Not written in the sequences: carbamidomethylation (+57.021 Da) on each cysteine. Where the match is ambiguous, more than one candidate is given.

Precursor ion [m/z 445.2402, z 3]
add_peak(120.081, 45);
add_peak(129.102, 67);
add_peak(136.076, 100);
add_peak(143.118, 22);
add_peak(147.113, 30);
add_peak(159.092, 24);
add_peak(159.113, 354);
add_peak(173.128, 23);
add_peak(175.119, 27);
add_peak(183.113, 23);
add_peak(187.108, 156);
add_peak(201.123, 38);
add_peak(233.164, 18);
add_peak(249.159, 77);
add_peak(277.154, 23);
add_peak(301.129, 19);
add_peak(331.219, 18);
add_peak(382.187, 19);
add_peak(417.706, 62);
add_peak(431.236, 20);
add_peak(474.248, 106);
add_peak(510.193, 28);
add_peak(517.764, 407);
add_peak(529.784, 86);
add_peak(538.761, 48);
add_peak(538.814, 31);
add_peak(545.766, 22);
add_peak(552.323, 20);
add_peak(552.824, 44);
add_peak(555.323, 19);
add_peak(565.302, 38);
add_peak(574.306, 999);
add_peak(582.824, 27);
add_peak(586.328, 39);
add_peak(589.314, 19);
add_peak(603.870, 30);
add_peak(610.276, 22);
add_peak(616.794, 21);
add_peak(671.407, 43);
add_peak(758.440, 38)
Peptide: SVLSIASSEERR 99%
Mods: none | Formula: C54H96N18O21 | Monoisotopic mass: 1332.6997 Da | Mass error: -0.7 ppm | Bond coverage: 7 of 11 | Observed mass: 1332.699 Da | Stretches of unproven order: S1-V2, S7-E10
Annotated peaks: a2 (159.113); internal LS-CO (173.128); y1 (175.119); internal LS-H2O (183.113); b2 (187.108); internal LS (201.123); y2 (331.219); y6++ (382.187); y7++ (417.706); y8++ (474.248); y9++ (517.764); y10-H2O++ (565.302); y10++ (574.306)

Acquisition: Conditions of this sample: run type: standard. Frag. method: HCD. These are synthetic peptides, not a digest.